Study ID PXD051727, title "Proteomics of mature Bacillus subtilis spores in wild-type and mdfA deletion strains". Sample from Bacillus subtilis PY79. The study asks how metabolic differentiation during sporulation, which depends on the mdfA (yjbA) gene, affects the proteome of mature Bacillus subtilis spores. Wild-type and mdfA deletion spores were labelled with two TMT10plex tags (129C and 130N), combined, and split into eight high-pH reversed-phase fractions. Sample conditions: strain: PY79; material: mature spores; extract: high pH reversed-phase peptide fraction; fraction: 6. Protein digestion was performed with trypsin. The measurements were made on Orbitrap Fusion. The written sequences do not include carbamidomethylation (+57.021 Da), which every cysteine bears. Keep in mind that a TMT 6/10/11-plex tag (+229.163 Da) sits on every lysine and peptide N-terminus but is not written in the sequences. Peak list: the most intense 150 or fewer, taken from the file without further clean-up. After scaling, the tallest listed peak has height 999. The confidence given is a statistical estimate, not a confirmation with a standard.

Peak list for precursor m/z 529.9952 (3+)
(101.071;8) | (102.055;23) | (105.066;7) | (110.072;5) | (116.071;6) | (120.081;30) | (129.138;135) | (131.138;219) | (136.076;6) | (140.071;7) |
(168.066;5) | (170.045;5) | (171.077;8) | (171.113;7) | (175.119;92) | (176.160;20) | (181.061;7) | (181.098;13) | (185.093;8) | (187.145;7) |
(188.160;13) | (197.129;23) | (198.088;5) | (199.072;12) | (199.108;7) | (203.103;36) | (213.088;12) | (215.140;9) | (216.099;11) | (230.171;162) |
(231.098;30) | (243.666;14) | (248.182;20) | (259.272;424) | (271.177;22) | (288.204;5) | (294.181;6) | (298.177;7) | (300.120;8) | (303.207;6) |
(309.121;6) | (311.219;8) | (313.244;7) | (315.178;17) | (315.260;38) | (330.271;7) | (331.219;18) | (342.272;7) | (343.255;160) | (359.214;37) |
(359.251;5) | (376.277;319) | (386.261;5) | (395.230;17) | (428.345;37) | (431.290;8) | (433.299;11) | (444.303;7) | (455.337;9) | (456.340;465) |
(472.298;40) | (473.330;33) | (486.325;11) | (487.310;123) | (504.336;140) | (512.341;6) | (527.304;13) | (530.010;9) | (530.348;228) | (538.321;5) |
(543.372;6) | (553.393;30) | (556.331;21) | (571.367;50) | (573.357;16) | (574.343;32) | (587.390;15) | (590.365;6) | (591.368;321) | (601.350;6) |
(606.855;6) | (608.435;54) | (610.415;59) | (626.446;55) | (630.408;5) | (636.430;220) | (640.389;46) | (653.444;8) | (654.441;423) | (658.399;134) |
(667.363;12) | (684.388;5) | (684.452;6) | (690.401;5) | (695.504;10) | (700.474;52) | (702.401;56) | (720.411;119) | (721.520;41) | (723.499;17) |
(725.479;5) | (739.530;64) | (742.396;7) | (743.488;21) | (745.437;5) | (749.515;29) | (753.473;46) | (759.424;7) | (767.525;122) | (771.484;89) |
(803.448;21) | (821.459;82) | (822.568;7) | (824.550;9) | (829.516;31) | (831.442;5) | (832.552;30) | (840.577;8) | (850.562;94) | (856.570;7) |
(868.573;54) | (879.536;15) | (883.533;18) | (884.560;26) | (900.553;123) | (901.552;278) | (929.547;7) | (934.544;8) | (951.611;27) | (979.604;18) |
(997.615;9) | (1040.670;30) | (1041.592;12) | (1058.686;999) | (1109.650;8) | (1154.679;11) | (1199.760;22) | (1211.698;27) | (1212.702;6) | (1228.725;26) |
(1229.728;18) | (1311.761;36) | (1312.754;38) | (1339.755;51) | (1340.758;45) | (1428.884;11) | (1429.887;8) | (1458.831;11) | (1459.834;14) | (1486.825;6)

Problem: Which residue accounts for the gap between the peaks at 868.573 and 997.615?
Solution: Difference 129.042, in line with glutamate (E) (residue mass 129.043).

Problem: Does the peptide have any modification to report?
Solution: The answer is no.

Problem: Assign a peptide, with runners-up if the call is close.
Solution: LLPTLTESQK
Estimated confidence: 99%

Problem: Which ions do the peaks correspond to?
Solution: imm(Q) (101.071), imm(E) (102.055), reporter (129.138), reporter (131.138), int(PT-CO) (171.113), int(PT-H2O) (181.098), int(TL-CO) (187.145), int(TL-H2O) (197.129), int(SQ-H2O) (198.088), int(PT) (199.108), int(TE-CO) (203.103), int(TE-H2O) (213.088), int(TL) (215.140), int(SQ) (216.099), intact tag (230.171), int(TE) (231.098), a1 (315.260), b1 (343.255), y1-NH3 (359.251), y1 (376.277), a2 (428.345), b2 (456.340), y2-H2O (486.325), y2-NH3 (487.310), y2 (504.336), b3 (553.393), y3-H2O (573.357), y3-NH3 (574.343), y3 (591.368), a4 (626.446), b4-H2O (636.430), b4 (654.441), y4-H2O (702.401), y4 (720.411), a5 (739.530), b5-H2O (749.515), b5 (767.525), y5-H2O (803.448), y5 (821.459), a6 (840.577), b6-H2O (850.562), b6 (868.573), y6 (934.544), b7-H2O (979.604), b7 (997.615)
Probably mixed in: ELVSLLR [z=2] - y1 (175.119), y2 (288.204), b2 (472.298), b3 (571.367), y5 (587.390), b4 (658.399), y6 (700.474), b5 (771.484)